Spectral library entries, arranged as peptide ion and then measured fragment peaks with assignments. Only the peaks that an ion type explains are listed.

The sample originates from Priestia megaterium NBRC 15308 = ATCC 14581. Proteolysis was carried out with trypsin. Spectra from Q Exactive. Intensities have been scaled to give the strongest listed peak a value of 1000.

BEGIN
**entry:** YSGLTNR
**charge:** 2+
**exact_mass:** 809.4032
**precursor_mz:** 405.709
86.097 / 107 immonium L/I
136.076 / 1000 immonium Y
175.119 / 26 y1
223.107 / 182 a2
233.092 / 16 b2-18
251.102 / 26 b2
290.113 / 17 b3-18
390.209 / 35 y3
560.314 / 30 y5
END
Match confidence: 95%

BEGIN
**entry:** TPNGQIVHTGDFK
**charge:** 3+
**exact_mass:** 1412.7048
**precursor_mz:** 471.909
101.071 / 79 immonium Q
110.071 / 567 immonium H
120.081 / 236 immonium F
129.102 / 1000 y1-18
130.086 / 399 y1-17
147.113 / 522 y1
171.112 / 200 a2
172.071 / 55 int(NG)
181.097 / 34 b2-18
186.087 / 119 int(GQ)
199.108 / 133 b2
212.102 / 104 int(PN)
237.135 / 93 int(VH)
239.114 / 75 int(HT)
269.124 / 91 int(PNG)
274.103 / 84 int(TGD)
276.171 / 121 y2-18
277.154 / 46 y2-17
294.181 / 652 y2
299.171 / 56 int(GQI)
300.129 / 127 int(NGQ)
350.219 / 36 int(IVH)
397.184 / 73 int(PNGQ)
411.161 / 293 int(HTGD)
466.227 / 61 y4
567.276 / 146 y5
686.324 / 61 y6-18
704.335 / 108 y6
803.401 / 67 y7
916.483 / 34 y8
END
Match confidence: 99%